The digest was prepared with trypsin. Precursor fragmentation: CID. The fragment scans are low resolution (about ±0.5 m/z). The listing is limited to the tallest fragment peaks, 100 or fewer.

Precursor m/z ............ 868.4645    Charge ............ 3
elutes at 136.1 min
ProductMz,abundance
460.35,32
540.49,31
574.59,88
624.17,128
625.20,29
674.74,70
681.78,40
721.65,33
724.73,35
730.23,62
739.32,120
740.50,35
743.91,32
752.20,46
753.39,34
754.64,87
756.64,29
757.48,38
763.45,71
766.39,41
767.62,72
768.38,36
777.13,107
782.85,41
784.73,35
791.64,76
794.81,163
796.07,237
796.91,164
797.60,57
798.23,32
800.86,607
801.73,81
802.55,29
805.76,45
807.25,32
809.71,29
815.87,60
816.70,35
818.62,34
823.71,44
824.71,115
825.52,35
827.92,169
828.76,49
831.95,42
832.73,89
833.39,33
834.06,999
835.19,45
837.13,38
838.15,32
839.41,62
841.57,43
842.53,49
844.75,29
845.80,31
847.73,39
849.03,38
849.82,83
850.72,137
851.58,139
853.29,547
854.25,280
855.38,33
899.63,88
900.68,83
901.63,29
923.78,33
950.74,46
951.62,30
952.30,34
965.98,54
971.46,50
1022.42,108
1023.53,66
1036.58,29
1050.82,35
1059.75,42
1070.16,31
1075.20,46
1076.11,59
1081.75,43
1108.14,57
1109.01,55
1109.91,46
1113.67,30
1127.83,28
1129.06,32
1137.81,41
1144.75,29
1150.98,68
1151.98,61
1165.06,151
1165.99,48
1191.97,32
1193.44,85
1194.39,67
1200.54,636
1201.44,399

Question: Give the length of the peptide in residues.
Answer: A total of 25 residues.

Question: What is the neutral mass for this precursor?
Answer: Evaluating 3 × (m/z − 1.00728) gives 2602.372 Da.

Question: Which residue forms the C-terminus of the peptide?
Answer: Residue: serine (S).

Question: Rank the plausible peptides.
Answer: GHSTRPLAVEVVTEDLPQLGDLAVS, 99%

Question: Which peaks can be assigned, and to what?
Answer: b11(2+) 574.59; b12(2+) 624.17; b21(3+) or b14(2+) 739.32; b22(3+) 777.13; b23(3+) 800.86; y24(3+) 849.82; b16(2+) 853.29; y9 899.63; b19(2+) 1022.42; b22(2+) 1165.06; b23(2+) 1200.54

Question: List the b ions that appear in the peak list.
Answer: b11, b12, b16, b19, b22 and b23.